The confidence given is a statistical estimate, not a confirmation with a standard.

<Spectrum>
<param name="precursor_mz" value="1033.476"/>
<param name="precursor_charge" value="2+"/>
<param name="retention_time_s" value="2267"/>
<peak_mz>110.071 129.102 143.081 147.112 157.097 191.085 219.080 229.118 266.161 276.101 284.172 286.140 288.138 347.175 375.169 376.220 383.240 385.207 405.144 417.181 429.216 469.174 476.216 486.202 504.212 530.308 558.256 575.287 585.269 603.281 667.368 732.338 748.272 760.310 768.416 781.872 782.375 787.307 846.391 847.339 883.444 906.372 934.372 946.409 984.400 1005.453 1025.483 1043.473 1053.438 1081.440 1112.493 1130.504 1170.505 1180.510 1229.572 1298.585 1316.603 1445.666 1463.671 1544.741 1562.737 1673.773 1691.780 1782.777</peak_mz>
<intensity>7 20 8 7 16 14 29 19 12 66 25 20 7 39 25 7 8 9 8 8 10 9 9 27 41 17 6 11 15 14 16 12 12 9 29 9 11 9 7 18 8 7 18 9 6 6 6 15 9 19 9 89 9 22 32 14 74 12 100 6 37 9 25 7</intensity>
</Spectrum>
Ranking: unidentified

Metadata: Sample source (organism): Prevotella intermedia ATCC 25611 = DSM 20706. Sample conditions: strain: ATCC 25611. Digestion: trypsin. The spectra were recorded on Orbitrap Fusion Lumos.